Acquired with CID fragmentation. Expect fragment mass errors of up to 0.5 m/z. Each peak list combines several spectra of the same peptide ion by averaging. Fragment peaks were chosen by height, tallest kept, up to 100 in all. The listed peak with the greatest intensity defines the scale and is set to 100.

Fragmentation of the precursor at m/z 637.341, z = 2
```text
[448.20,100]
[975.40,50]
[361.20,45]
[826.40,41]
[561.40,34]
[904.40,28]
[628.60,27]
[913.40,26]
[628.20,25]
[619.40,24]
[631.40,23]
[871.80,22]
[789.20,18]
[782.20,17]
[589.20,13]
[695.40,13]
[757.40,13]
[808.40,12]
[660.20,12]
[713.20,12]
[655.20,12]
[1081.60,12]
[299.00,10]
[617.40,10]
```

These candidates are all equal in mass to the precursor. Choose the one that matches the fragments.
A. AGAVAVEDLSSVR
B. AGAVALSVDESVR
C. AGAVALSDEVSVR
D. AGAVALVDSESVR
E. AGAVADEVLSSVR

The answer is E, AGAVADEVLSSVR. Matched b and y ions per candidate: 9 for A, 5 for B, 6 for C, 5 for D and 11 for E.

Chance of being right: 99%
Peak identities: 361.20 -> y3, 448.20 -> y4, 561.40 -> y5, 660.20 -> y6, 904.40 -> y8, 975.40 -> y9, 299.00 -> b4, 713.20 -> b8, 826.40 -> b9, 913.40 -> b10, 808.40 -> b9-H2O, 628.60 -> p-H2O++